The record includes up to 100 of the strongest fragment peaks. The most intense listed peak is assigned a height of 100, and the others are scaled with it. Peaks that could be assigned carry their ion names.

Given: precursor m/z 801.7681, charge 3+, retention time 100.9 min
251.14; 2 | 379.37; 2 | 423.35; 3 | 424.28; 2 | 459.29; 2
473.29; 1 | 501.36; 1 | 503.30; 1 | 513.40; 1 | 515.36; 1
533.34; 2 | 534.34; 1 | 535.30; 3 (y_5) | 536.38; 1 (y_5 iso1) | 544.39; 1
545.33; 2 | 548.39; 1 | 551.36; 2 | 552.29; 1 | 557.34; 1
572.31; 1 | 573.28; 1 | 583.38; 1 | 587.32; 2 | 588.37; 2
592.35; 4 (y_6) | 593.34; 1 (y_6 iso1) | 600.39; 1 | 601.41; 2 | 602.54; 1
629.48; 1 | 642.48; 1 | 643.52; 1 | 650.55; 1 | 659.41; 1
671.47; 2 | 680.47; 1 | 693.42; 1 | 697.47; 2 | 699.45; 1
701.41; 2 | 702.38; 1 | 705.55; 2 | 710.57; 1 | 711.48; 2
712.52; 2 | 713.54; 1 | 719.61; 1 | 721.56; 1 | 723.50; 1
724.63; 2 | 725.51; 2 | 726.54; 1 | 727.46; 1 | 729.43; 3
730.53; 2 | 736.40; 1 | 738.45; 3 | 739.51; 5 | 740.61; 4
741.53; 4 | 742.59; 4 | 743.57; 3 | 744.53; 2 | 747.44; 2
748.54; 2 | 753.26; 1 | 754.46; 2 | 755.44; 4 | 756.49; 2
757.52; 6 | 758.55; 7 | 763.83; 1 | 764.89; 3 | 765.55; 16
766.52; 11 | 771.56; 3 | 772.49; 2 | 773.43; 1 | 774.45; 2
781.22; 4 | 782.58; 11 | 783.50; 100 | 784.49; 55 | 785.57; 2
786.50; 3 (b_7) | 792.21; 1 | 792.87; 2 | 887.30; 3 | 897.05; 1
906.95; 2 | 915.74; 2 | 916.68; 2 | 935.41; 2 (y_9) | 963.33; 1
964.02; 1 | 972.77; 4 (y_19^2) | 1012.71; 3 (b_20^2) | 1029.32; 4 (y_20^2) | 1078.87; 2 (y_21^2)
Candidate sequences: {"DMVLLDVTPLSLGIETLGGVMTK isolated at M+1": 0.55}

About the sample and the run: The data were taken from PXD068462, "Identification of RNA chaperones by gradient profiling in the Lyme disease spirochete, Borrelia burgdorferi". The sample comes from Borreliella burgdorferi. Recorded for this sample: run type: fraction series; strain: B31-5A4; material: cell lysate; medium: BSK-II medium; extract: glycerol gradient 10-40% fraction; fraction: fraction 5. Protease used: trypsin. Precursors were fragmented using CID; instrument: LTQ Orbitrap Velos. MS2 resolution: low (0.5 m/z tolerance).